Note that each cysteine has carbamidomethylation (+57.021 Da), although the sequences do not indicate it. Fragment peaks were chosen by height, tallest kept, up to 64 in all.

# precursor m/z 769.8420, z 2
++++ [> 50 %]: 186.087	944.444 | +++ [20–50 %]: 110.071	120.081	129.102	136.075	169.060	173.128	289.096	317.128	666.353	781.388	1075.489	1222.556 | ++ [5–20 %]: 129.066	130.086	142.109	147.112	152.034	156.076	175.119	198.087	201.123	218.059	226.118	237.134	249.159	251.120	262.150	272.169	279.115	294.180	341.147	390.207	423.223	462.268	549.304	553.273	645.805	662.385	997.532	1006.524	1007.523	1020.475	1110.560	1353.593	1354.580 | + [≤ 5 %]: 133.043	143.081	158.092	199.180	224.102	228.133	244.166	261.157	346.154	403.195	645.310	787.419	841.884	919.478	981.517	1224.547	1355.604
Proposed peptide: GQMFMYDLYQSR
Probability correct: 0.99
Molecular formula: C68H99N17O20S2 | Calculated monoisotopic mass: 1537.6694 Da | Error: +0.0 ppm | Matched intensity: 54% | Cleavages seen: 10 of 11 | From protein: Cleavage and polyadenylation specificity factor subunit 2 (CPSF2, Q9P2I0) | Location: 94-105 | Protein's organism: Homo sapiens | Observed mass: 1537.669 Da
Fragment assignments: y1 = 175.119; y2 = 262.150; y3 = 390.207; y4 = 553.273; y5 = 666.353; y6 = 781.388; y7 = 944.444; y8 = 1075.489; y9 = 1222.556; y10 = 1353.593; b2 = 186.087; b3 = 317.128; b2-NH3 = 169.060; a2 = 158.092; internal MF-CO = 251.120; internal MF = 279.115; imm(F) = 120.081; imm(Y) = 136.075

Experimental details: Origin (species): Homo sapiens. The sample: strain: K562; treatment: none (nuclear proteome); extract: nuclear extract, FASP digest; method: label-free, SAX fractionation; fraction: SAX pH 6. Fragmentation was done with HCD.